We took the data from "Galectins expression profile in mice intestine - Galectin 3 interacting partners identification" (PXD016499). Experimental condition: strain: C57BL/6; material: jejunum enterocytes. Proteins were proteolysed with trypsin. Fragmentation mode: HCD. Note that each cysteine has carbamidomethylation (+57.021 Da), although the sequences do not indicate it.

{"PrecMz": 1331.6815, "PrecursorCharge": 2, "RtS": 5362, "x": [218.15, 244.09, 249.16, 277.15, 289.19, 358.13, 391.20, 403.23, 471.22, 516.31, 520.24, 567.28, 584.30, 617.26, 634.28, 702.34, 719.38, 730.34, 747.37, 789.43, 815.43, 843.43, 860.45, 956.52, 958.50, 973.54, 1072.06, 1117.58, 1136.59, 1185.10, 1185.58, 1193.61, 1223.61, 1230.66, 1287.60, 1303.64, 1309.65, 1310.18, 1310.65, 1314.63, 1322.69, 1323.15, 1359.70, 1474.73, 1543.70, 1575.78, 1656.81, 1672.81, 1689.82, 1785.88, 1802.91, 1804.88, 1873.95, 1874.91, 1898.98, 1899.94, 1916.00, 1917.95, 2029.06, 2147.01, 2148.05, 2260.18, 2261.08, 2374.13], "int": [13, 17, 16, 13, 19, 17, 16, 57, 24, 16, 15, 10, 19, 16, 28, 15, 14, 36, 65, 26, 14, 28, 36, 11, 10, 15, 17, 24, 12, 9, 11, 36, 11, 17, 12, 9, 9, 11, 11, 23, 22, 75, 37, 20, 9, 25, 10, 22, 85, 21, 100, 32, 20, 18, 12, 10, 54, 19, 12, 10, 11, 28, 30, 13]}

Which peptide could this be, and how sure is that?
YINENLIINTDELGRDCLINAAK
Conf.: very strong

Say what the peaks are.
| m/z | ion |
|---|---|
| 218.15 | y2+ |
| 244.09 | NE internal |
| 249.16 | a2+ |
| 277.15 | b2+ |
| 289.19 | y3+ |
| 358.13 | NEN internal |
| 391.20 | b3+ |
| 403.23 | y4+ |
| 471.22 | INEN internal |
| 516.31 | y5+ |
| 520.24 | b4+ |
| 617.26 | b5-NH3+ |
| 634.28 | b5+ |
| 719.38 | a6+ |
| 730.34 | b6-NH3+ |
| 747.37 | b6+ |
| 789.43 | y7+ |
| 843.43 | b7-NH3+ |
| 860.45 | b7+ |
| 956.52 | b8-NH3+ |
| 958.50 | y17++ |
| 973.54 | b8+ |
| 1072.06 | y19++ |
| 1117.58 | y10+ |
| 1136.59 | y20++ |
| 1185.10 | y21-NH3++ |
| 1193.61 | y21++ |
| 1230.66 | y11+ |
| 1303.64 | b11+ |
| 1322.69 | parent-H2O++ |
| 1323.15 | parent-NH3++ |
| 1359.70 | y12+ |
| 1474.73 | y13+ |
| 1575.78 | y14+ |
| 1672.81 | y15-NH3+ |
| 1689.82 | y15+ |
| 1785.88 | y16-NH3+ |
| 1802.91 | y16+ |
| 1898.98 | y17-NH3+ |
| 1916.00 | y17+ |
| 2029.06 | y18+ |

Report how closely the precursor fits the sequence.
The computed m/z is 1331.6789; the error is therefore +2.0 ppm.

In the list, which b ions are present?
b2, b3, b4, b5, b6, b7, b8 and b11.

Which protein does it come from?
T-complex protein 1 subunit alpha (Tcp1, P11983), residues 131 to 153.